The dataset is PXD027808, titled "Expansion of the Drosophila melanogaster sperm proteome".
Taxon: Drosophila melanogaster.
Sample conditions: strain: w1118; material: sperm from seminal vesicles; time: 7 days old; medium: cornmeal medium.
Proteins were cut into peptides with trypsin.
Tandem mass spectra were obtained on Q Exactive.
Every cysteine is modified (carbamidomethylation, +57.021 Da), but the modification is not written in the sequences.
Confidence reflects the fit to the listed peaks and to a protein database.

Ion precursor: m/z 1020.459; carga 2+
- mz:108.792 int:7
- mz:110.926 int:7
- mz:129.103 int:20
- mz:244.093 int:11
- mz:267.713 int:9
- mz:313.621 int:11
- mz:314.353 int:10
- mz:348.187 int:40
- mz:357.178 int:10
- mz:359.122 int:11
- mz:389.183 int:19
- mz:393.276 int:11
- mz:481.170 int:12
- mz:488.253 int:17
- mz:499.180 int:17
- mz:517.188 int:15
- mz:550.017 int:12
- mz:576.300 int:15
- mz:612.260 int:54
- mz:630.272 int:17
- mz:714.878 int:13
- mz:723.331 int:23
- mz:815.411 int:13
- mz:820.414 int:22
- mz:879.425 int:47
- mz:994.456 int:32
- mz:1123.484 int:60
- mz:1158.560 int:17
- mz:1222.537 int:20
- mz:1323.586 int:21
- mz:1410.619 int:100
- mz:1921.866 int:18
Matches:
#1 GTDGGELSTVEDGVM(ox)DISNK, 90%
Modified residues: oxidation on M15
Chemical formula: C81H134N22O37S
Calculated monoisotopic mass: 2038.9001 Da
Share of listed intensity explained: 72%
Bond coverage: 9 of 19
Source protein: arginine kinase (Argk3, Q9VF23)
Species: Drosophila melanogaster
Observed mass: 2038.903 Da
Order not fixed by the main ion series: G1-E6, T9-V10, G13-V14, D16-I17, S18-K20
Peak annotations:
129.10	y1-18
244.09	internal-GGE
348.19	y3
357.18	internal-GGEL
359.12	internal-DGGE
499.18	b6-18
517.19	b6
576.30	y5
612.26	b7-18
630.27	b7
723.33	y6
879.43	y8
994.46	y9
1123.48	y10
1158.56	y11-64
1323.59	y12
1410.62	y13